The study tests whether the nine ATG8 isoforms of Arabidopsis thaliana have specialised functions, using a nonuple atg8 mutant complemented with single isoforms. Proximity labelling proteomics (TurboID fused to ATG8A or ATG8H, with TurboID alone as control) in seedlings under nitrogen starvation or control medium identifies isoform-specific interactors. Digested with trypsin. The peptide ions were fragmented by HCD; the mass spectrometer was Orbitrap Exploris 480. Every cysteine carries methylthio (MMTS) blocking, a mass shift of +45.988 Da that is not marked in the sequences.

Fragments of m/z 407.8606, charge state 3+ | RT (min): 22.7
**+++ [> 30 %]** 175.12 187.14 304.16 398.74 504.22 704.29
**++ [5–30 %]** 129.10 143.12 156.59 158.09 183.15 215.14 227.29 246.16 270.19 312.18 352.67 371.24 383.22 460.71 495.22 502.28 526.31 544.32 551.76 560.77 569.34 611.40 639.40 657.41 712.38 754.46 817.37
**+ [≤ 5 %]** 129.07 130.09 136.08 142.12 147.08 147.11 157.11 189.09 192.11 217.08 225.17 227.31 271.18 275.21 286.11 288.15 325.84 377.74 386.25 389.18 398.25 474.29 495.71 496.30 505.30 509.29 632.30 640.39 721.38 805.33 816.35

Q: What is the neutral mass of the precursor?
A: Multiplying (m/z − 1.00728) by 3 gives a neutral mass of 1220.560 Da.

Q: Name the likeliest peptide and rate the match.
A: TLSSEERDER
Confidence: secure, 99%
Could also be: none

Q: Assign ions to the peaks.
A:
504.22: y8²⁺
187.14: a2
304.16: y2
175.12: y1
560.77: y9²⁺
352.67: y5²⁺
158.09: y1-NH3
215.14: b2
460.71: y7²⁺
551.76: y9-H2O²⁺
495.22: y8-H2O²⁺
288.15: y4²⁺
495.71: y8-NH3²⁺
157.11: y1-H2O
816.35: y6-NH3
217.08: internal SE
189.09: internal SE-CO

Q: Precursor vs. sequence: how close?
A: Against the calculated m/z of 407.8617, the error is -2.7 ppm.